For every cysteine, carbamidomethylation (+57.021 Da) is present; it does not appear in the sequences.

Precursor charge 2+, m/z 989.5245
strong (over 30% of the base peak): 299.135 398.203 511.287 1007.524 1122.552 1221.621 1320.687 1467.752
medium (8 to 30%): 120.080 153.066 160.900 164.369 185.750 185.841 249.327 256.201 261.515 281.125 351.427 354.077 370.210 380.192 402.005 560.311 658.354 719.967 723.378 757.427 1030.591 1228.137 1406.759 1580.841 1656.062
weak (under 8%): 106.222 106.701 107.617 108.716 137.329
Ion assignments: 560.311: y5, 723.378: y6 +Y, 1007.524: y9 +NAV, 1122.552: y10 +D, 1221.621: y11 +V, 1320.687: y12 +V, 1467.752: y13 +F, 1580.841: y14 +L, 299.135: b3 +[Acetyl]-AGQ, 398.203: b4 +V, 511.287: b5 +L, 658.354: b6 +F, 757.427: b7 +V, 153.066: b2-H2O, 281.125: b3-H2O, 380.192: b4-H2O, 370.210: a4, 120.080: immonium F
Proposed peptide: [Acetyl]-AGQVLFVVDNAVYQSAVR, probability 75%
Observed mass: 1977.034 Da

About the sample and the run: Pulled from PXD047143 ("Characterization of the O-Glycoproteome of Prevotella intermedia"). Sample organism: Prevotella intermedia ATCC 25611 = DSM 20706. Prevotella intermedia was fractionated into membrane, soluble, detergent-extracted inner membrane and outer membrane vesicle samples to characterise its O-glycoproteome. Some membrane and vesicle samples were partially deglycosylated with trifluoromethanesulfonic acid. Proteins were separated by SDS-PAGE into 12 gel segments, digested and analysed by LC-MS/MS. The sample: strain: ATCC 25611. Enzyme: trypsin. Mass spectrometer used: Orbitrap Fusion Lumos.